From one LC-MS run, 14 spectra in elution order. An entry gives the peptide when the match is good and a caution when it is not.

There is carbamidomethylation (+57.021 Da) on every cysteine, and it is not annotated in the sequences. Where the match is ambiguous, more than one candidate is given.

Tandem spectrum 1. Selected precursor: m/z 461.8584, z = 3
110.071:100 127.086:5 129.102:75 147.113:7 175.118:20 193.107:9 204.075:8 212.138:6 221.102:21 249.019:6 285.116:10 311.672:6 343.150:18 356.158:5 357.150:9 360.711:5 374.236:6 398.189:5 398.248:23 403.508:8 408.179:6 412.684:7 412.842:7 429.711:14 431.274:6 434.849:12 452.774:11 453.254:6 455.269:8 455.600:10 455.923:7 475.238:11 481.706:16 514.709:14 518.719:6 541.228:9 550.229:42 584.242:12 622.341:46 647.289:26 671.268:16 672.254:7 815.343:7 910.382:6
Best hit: M(ox)HHGPHSGGNAHE
Confidence: 0.55
Other possibilities: none of these (0.45)
Peak labels: {"immonium H": 110.07, "b(2)-CH4SO": 221.10, "y(2)": 285.12, "y(3)": 356.16, "b(6)²⁺": 357.15, "y(10)²⁺": 481.71, "b(10)²⁺": 514.71, "b(11)-H2O²⁺": 541.23, "b(11)²⁺": 550.23, "y(6)": 584.24, "y(7)": 671.27}

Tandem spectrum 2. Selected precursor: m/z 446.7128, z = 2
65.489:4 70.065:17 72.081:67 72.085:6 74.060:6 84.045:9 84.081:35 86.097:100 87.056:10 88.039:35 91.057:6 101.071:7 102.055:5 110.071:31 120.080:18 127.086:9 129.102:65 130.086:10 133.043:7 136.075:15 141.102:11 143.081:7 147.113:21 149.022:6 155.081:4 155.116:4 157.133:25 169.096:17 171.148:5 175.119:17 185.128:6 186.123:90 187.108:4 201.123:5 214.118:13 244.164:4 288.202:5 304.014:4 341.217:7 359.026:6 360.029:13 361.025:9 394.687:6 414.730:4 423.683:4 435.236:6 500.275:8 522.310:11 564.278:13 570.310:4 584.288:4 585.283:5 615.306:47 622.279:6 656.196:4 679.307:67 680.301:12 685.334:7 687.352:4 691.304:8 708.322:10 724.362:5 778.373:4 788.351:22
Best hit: NVDEM(ox)LR
Confidence: 0.95
Formula: C35H61N11O14S
Precursor error: -1.1 ppm
Cleavages seen: 6 of 6
Peak labels: {"immonium V": 72.08, "immonium E-H2O": 84.05, "immonium L/I": 86.10, "a(1)": 87.06, "immonium D": 88.04, "immonium E": 102.06, "y(1)": 175.12, "a(2)": 186.12, "b(2)": 214.12, "y(2)": 288.20, "y(3)": 435.24, "y(4)": 564.28, "y(5)-CH4SO": 615.31, "y(5)": 679.31, "y(6)": 778.37}

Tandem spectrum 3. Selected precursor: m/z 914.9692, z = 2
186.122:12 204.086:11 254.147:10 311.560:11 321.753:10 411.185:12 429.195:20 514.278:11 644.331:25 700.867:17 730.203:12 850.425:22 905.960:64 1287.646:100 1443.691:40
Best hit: unassigned

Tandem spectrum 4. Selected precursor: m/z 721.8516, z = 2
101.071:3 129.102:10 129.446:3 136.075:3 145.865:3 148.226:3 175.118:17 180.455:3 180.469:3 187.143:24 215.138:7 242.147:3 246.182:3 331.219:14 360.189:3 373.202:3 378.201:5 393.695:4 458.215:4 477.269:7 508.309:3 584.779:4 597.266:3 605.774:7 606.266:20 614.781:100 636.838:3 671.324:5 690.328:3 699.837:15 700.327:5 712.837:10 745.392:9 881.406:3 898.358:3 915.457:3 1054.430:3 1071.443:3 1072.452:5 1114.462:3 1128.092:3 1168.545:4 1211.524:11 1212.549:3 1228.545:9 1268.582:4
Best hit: no confident match

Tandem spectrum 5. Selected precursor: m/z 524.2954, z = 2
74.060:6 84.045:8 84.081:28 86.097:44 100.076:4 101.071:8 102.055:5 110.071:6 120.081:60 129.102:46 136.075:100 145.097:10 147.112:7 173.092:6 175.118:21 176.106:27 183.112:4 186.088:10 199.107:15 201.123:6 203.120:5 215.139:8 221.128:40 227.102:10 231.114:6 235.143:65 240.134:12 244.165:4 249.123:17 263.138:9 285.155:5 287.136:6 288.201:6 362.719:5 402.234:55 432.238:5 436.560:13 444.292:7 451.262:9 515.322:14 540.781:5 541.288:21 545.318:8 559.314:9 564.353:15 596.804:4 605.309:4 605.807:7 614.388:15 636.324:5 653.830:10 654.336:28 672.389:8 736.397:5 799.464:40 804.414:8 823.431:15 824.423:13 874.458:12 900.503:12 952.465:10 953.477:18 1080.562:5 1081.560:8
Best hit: FTGQVLPSAK
Confidence: 0.95
Formula: C48H78N12O14
Precursor error: +0.2 ppm
Cleavages seen: 5 of 9
Peak labels: {"immonium T": 74.06, "immonium Q-NH3": 84.05, "immonium K-NH3": 84.08, "immonium L/I": 86.10, "immonium Q": 101.07, "immonium F": 120.08, "y(1)-H2O": 129.10, "y(1)": 147.11, "y(2)-NH3": 201.12, "a(2)": 221.13, "b(2)-H2O": 231.11, "b(2)": 249.12, "internal GQV": 285.16, "internal TGQ": 287.14, "y(7)-H2O²⁺": 362.72, "y(4)": 402.23, "y(5)": 515.32, "y(6)": 614.39, "y(8)": 799.46}
Apparently also in the isolation window: YVPEKESGDLYLR (3+, m/z 523.60): y(1) 175.12, b(2) 263.14, y(2) 288.20, y(3) 451.26, y(6) 736.40, y(7) 823.43, y(8) 952.47, y(9) 1080.56

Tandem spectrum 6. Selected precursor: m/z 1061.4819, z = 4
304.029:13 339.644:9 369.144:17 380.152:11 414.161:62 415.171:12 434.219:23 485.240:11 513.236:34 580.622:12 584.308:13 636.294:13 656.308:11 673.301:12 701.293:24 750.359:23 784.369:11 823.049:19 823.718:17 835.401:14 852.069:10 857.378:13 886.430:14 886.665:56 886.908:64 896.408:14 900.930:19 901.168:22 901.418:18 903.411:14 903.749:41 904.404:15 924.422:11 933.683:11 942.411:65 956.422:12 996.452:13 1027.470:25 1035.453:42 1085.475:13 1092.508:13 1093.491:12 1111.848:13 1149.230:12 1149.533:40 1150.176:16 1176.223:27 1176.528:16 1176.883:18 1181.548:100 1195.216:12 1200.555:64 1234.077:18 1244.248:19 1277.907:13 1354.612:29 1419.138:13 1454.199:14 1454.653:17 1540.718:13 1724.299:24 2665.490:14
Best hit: unidentified

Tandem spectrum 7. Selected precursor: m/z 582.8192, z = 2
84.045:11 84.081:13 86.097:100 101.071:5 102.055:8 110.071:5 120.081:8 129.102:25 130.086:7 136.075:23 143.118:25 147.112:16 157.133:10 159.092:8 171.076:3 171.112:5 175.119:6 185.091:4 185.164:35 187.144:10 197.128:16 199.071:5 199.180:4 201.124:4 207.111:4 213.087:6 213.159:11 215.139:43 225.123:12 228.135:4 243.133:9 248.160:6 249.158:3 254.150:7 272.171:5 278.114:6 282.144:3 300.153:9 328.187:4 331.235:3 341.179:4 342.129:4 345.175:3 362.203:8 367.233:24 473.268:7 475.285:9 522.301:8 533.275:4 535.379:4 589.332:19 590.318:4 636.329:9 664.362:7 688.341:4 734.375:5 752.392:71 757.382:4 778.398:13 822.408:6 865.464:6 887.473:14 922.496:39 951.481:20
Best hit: unassigned

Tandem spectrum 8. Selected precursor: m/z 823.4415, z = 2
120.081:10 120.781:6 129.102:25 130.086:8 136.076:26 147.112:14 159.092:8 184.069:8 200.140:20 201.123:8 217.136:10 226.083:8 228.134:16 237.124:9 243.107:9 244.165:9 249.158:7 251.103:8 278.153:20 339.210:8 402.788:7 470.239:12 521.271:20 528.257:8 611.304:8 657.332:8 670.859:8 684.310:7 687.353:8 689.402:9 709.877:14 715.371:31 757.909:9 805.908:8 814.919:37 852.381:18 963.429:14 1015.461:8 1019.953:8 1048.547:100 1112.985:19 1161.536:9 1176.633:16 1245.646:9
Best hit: no peptide assigned

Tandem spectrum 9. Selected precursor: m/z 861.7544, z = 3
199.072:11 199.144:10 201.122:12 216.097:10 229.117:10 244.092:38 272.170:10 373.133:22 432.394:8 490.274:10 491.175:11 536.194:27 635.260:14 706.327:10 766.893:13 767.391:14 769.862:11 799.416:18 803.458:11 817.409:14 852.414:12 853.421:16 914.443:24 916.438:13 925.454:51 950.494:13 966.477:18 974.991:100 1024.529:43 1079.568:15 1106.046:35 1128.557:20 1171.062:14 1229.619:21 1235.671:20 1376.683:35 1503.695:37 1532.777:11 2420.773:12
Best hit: unknown

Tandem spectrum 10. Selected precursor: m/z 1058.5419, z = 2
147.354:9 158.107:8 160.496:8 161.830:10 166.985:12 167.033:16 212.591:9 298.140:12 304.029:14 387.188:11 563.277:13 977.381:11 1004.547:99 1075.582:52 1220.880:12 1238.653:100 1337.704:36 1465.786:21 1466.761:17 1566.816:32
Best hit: ESVAYTQVYAPFSGIVTQR
Confidence: 0.90
Formula: C96H146N24O30
Precursor error: +2.6 ppm
Cleavages seen: 7 of 18
Peak labels: {"b(3)-H2O": 298.14, "b(4)": 387.19, "y(9)": 1004.55, "y(10)": 1075.58, "y(11)": 1238.65, "y(12)": 1337.70, "y(13)": 1465.79, "y(14)": 1566.82}

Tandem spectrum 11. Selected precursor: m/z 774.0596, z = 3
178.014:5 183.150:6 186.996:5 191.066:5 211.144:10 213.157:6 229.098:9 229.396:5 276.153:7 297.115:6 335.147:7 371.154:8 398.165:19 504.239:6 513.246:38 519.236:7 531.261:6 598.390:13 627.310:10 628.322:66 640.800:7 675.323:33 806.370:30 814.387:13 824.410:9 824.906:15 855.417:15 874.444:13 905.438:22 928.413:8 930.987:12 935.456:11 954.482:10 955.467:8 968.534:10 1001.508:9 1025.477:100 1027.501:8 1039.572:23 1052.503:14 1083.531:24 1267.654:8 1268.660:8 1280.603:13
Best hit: AAQDAGLDLVEIVPNGEPPVCR
Confidence: 0.90
Formula: C99H162N28O34S
Precursor error: +1.8 ppm
Cleavages seen: 10 of 21
Peak labels: {"internal LV": 213.16, "y(2)": 335.15, "internal PNGE": 398.17, "y(9)-H2O²⁺": 504.24, "y(9)²⁺": 513.25, "y(4)": 531.26, "b(7)": 627.31, "y(5)": 628.32, "y(12)-NH3²⁺": 675.32, "y(7)": 814.39, "b(9)": 855.42, "y(8)": 928.41, "b(10)": 954.48, "y(9)": 1025.48, "b(11)": 1083.53}

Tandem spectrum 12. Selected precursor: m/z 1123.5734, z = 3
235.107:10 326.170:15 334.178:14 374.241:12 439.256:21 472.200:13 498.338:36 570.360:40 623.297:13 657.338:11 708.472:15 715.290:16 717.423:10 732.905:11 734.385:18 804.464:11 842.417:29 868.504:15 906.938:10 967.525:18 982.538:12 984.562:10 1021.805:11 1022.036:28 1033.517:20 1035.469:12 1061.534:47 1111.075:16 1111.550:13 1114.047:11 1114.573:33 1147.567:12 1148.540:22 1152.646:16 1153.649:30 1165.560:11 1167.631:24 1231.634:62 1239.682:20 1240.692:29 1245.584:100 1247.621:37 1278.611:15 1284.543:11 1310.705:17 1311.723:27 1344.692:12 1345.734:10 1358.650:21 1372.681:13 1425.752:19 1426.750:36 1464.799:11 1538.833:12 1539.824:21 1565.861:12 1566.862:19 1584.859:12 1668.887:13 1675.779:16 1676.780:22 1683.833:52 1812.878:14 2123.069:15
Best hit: unknown

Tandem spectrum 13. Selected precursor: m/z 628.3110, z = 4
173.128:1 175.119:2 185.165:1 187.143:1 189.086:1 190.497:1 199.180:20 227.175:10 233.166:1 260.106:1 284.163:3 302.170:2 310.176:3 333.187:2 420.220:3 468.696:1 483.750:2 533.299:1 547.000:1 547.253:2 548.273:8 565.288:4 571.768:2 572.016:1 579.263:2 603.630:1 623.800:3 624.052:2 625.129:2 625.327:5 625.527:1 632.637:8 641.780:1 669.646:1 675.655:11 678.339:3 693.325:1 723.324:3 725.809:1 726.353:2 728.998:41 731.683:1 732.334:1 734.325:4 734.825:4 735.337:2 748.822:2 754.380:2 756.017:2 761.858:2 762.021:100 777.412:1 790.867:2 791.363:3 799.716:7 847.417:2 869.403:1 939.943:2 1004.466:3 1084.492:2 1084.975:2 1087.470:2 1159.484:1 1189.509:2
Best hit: none found

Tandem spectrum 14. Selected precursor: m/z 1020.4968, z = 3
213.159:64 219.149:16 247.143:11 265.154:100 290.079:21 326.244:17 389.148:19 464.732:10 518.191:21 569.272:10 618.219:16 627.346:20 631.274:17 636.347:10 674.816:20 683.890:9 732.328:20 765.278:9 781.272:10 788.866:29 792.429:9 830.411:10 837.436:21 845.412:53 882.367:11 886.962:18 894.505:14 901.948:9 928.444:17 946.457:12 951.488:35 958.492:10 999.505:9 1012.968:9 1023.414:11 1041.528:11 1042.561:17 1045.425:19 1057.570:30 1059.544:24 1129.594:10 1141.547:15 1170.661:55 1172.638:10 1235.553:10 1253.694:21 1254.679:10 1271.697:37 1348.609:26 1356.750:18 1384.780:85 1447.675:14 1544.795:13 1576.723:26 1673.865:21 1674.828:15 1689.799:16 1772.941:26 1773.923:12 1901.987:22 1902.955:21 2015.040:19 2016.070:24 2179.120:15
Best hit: not identified

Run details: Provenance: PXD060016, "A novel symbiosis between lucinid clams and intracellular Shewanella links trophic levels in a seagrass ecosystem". Sample details: organism: Loripes orbiculatus with symbionts (Candidatus Thiodiazotropha taylori, Shewanella sp.); material: gill tissue; setting: intertidal seagrass sediment. Digestion protease: trypsin. The fragmentation method was HCD, and the measurements were made on Q Exactive HF.